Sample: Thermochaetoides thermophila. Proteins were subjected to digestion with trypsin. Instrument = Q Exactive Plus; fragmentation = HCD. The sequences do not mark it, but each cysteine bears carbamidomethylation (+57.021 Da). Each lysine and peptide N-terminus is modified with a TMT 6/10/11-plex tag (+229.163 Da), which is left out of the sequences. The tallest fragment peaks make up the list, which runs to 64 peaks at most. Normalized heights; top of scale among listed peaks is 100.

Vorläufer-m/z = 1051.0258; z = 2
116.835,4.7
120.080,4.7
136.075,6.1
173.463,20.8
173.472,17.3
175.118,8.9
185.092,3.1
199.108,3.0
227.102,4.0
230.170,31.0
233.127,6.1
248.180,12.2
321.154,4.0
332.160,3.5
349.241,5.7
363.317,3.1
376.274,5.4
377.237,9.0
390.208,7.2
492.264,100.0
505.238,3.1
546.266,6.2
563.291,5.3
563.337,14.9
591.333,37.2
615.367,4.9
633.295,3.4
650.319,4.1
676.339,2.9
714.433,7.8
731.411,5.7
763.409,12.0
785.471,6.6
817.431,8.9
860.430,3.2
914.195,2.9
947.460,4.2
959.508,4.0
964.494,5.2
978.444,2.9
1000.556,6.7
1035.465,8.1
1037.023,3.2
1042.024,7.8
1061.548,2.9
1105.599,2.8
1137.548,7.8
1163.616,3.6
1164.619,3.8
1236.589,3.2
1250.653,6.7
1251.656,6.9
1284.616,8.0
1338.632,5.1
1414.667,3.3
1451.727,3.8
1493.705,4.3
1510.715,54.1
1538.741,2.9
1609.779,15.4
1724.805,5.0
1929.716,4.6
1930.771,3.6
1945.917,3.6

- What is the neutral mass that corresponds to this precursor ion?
  2100.037 Da; that is (m/z − 1.00728) times 2.

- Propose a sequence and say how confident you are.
  FDVPEFSSAELSPAGYR
Estimated probability: 99%

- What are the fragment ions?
  imm. F	120.080
imm. Y	136.075
y1	175.118
internal-SP	185.092
internal-PE-28	199.108
internal-PE	227.102
tag ion	230.170
y2-17	321.154
a1	349.241
b1	377.237
b2	492.264
y5-17	546.266
y5	563.291
a3	563.337
b3	591.333
y6-17	633.295
y6	650.319
y7	763.409
b5	817.431
b6	964.494
precursor-18^2	1042.024
y11	1137.548
y12	1284.616
b10	1338.632
b11	1451.727
y14	1510.715
b12	1538.741
y15	1609.779
y16	1724.805

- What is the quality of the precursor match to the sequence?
  Against the calculated m/z of 1051.0256, the error is +0.2 ppm.

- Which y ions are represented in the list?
  y1, y5, y6, y7, y11, y12, y14, y15 and y16.

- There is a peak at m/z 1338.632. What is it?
  The identity of the m/z 1338.632 peak is b10: the first 10 residues (FDVPEFSSAE), charge 1+.

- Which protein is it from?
  Mitochondrial Rho GTPase (CTHT_0043990, G0S8Z5, Chaetomium thermophilum), residues 295 to 311.